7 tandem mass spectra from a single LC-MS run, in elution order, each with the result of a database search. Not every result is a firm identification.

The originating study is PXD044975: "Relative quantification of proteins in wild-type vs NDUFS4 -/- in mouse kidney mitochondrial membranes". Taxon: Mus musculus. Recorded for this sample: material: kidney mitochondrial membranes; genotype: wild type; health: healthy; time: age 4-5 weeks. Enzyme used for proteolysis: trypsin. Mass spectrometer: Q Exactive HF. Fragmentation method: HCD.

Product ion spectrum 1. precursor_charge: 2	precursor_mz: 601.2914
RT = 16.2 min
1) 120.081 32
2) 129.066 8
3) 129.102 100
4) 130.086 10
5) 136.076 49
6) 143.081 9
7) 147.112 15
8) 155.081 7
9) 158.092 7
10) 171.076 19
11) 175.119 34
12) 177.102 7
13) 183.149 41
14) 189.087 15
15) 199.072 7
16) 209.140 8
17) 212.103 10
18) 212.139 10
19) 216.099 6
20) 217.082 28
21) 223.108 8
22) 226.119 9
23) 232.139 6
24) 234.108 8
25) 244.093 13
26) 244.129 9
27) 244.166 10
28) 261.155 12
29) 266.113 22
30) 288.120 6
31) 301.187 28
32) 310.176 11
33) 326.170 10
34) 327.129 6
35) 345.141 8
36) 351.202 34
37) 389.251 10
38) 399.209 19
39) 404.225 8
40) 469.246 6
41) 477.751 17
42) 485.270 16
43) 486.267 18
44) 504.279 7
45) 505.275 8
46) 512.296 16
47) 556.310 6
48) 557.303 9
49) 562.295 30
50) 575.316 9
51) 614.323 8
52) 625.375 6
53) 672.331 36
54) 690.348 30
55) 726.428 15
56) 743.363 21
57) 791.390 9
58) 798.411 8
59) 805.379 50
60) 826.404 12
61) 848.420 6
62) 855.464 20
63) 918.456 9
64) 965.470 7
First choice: no peptide assigned
Measured neutral mass: 1200.568 Da

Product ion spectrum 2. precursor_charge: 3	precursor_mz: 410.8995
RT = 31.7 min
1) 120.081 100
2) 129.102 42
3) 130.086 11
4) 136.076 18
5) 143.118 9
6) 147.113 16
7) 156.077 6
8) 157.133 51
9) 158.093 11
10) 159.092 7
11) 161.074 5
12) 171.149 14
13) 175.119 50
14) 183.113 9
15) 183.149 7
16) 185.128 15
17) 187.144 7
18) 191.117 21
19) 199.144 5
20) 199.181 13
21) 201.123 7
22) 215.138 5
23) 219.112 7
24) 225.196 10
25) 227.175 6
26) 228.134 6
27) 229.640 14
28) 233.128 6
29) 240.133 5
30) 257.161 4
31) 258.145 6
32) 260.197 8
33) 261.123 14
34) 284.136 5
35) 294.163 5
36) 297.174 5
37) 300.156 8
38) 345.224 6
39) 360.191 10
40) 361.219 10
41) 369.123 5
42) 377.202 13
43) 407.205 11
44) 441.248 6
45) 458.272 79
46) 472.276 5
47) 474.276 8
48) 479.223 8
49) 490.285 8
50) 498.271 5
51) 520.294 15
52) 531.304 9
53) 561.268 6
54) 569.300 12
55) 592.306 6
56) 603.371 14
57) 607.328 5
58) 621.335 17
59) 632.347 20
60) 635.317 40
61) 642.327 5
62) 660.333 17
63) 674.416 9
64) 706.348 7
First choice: unassigned
Measured neutral mass: 1229.677 Da

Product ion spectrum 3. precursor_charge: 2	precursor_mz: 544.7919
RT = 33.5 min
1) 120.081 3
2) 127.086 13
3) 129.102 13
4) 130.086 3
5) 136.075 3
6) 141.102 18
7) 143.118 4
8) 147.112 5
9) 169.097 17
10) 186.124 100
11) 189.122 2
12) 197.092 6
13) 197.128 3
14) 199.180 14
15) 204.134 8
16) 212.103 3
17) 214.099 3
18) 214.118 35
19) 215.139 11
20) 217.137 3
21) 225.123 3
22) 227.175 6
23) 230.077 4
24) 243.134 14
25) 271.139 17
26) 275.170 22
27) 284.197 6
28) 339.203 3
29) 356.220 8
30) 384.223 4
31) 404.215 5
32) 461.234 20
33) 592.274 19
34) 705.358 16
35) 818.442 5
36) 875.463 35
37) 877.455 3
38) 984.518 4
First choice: no peptide assigned
Measured neutral mass: 1087.569 Da

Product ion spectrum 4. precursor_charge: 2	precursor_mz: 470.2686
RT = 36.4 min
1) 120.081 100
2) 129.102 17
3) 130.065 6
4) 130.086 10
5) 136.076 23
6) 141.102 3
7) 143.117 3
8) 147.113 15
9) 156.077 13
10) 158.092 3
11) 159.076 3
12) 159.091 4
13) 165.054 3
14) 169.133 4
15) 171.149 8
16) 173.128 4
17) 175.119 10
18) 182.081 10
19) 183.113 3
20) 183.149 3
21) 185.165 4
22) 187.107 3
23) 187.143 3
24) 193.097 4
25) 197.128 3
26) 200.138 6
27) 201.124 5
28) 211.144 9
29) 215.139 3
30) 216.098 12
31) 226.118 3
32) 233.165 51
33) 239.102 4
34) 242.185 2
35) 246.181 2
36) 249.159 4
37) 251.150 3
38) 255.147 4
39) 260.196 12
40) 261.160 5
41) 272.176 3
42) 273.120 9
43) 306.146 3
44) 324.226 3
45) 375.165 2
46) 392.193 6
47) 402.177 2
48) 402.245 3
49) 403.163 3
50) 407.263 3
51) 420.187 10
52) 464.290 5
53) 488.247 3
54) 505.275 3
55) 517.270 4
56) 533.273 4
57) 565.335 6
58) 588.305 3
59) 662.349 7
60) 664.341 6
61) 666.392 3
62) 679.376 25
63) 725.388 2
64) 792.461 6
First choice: LFNGTFLK
Confidence: favoured, 70%
Other contenders: anything else (outside chance, 30%)
Measured neutral mass: 938.523 Da
Fragment matches:
m/z 120.081: imm. F
m/z 129.102: y1-H2O
m/z 130.086: y1-NH3
m/z 147.113: y1
m/z 159.076: int GT
m/z 233.165: a2
m/z 242.185: y2-H2O
m/z 260.196: y2
m/z 261.160: b2
m/z 273.120: int NGT
m/z 306.146: int GTF
m/z 407.263: y3
m/z 420.187: int FNGT
m/z 505.275: a5
m/z 533.273: b5
m/z 565.335: y5
m/z 662.349: y6-NH3
m/z 679.376: y6

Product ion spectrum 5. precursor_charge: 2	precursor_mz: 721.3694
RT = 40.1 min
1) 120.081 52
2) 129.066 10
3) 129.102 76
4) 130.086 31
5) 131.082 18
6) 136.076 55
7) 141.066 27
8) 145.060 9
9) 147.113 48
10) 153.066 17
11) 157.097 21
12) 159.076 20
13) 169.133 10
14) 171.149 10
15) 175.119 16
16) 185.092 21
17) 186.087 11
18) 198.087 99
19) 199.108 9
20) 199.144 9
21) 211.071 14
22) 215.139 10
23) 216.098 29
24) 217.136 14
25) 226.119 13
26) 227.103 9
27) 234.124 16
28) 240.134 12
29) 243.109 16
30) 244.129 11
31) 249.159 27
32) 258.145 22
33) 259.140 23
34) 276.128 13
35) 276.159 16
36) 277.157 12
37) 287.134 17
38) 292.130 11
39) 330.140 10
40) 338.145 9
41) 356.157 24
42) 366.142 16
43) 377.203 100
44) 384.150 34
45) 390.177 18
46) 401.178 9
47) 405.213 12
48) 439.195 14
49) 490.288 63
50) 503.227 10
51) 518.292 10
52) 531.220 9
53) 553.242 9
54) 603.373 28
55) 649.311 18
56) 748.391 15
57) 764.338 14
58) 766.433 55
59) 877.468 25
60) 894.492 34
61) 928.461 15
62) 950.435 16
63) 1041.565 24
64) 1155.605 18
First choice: unassigned
Measured neutral mass: 1440.724 Da

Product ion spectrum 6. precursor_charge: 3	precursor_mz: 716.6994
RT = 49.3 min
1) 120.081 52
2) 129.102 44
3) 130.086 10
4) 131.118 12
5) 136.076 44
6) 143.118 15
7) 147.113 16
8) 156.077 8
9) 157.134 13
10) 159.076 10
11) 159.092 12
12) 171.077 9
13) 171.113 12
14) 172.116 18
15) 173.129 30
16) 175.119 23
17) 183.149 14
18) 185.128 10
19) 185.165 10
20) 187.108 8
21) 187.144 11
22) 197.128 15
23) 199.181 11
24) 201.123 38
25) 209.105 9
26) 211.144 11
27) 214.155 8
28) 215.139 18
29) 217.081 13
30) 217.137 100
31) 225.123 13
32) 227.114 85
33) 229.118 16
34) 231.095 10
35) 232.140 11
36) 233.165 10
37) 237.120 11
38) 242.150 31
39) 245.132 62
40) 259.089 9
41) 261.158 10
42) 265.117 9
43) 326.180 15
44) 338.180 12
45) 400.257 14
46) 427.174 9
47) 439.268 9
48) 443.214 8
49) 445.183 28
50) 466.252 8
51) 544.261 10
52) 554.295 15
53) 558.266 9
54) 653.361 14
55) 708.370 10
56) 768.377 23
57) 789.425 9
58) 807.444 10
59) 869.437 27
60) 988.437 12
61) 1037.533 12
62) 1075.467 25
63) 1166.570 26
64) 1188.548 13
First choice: no reliable match
Measured neutral mass: 2147.076 Da

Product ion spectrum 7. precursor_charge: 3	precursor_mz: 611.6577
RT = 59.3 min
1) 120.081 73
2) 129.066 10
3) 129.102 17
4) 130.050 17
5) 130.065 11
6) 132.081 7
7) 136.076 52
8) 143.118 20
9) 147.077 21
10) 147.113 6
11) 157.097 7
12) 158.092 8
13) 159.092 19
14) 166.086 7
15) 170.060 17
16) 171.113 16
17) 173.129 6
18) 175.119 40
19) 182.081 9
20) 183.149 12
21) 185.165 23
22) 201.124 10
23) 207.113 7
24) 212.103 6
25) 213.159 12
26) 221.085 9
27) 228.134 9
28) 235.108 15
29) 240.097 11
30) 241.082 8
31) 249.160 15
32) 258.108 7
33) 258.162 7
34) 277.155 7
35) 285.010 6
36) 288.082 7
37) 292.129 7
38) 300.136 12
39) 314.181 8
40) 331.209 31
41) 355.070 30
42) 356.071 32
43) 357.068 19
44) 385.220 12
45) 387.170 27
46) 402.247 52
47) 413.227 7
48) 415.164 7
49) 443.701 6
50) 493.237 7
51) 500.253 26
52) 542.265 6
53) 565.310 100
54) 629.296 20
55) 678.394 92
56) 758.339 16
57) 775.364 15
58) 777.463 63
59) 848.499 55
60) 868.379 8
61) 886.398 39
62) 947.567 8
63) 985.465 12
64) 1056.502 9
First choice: unassigned
Measured neutral mass: 1831.951 Da